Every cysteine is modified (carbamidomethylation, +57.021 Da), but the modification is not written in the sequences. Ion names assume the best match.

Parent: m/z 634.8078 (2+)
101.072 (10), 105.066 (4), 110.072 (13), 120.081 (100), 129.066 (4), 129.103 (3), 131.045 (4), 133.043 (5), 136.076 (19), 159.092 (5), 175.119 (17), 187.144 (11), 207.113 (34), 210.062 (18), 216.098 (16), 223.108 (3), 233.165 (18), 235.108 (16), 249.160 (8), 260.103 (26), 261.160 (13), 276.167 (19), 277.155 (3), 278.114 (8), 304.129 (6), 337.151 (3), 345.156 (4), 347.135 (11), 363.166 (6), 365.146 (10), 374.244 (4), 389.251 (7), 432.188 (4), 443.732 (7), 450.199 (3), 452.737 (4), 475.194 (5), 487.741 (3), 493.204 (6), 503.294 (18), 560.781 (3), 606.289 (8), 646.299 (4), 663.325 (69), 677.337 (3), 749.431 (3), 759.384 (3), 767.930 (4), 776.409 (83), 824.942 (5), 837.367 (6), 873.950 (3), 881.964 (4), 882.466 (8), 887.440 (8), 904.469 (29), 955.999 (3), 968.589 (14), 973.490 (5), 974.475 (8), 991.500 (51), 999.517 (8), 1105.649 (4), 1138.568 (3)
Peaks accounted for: {"101.072": "imm. Q", "120.081": "imm. F", "131.045": "b1", "133.043": "imm. C(cam)", "175.119": "y1", "207.113": "int(FS-CO)", "216.098": "int(SQ)", "235.108": "int(FS)", "260.103": "b2-H2O", "276.167": "y2", "278.114": "b2", "337.151": "a3", "345.156": "int(FSQ-H2O)", "347.135": "b3-H2O", "363.166": "int(FSQ)", "365.146": "b3", "389.251": "y3", "443.732": "y7-H2O(2+)", "452.737": "y7(2+)", "475.194": "b4-H2O", "487.741": "y8-NH3(2+)", "493.204": "b4", "503.294": "y4", "560.781": "y9-H2O(2+)", "606.289": "b5", "646.299": "y5-NH3", "663.325": "y5", "759.384": "y6-NH3", "776.409": "y6", "887.440": "y7-NH3", "904.469": "y7", "973.490": "y8-H2O", "974.475": "y8-NH3", "991.500": "y8", "1138.568": "y9"}
Potential peptides:
* (+43.01)-SFSQLCNLTR: very high, 99%
Modifications: carbamylation on the N-terminus
Elemental formula: C52H85N17O18S
Precursor error: +2.5 ppm
Share of listed intensity explained: 75%
Bond coverage: 9 of 9
Measured neutral mass: 1267.601 Da
Residues the ladder does not order: none

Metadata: The sample is from Homo sapiens. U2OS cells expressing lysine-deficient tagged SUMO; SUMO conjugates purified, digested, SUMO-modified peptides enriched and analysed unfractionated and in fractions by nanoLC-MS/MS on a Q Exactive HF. Recorded for this sample: strain: U2OS; material: cells; method: Q Exactive HF; fraction: F6. Protease for the digest: trypsin. Peptides were fragmented with HCD.